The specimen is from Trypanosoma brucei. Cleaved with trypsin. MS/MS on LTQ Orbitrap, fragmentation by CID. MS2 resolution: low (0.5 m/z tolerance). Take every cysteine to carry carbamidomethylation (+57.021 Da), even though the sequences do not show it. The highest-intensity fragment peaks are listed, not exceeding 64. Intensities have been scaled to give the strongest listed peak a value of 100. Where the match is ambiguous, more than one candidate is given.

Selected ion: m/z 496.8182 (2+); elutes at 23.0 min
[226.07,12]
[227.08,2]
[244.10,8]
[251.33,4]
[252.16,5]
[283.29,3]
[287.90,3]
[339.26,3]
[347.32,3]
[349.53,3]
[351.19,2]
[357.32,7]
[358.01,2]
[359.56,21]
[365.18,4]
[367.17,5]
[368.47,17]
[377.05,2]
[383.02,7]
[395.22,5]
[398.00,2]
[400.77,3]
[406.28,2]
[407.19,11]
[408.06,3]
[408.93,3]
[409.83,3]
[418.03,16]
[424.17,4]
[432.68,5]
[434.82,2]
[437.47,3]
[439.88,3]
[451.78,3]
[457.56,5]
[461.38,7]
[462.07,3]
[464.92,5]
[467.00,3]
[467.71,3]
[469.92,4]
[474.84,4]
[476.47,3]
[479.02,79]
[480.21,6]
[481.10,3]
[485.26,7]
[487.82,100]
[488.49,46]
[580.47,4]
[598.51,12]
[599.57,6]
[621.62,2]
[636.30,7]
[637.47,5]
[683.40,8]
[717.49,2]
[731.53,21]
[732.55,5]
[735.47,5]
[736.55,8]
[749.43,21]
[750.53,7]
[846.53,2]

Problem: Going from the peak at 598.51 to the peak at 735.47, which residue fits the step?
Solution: Gap: 136.96 | Match: histidine (H) | Residue mass: 137.06

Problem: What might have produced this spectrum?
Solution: ASVHIKLPK
Match confidence: 99%

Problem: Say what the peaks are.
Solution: prec-18^2 487.82, b7 749.43, b7-18 731.53, y6^2 368.47, y7^2 418.03, y2-18 226.07, y5 598.51, y2 244.10, b7 isotope 750.53, b6 636.30, y3 357.32, y4 485.26, b7-18 isotope 732.55, b4 395.22, y6 735.47, b4-18 377.05, b8 846.53

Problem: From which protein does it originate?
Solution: Arginine kinase (Tb09.160.4560, Q38EV2), residues 303 to 311; it is shared, with other genes numbering 2.

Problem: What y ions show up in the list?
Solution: y2, y3, y4, y5, y6 and y7.

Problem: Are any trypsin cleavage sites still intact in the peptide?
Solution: The missed-cleavage count is 1, with no cut after K6.

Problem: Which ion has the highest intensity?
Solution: m/z 487.82: prec-18^2, the whole peptide after loss of water.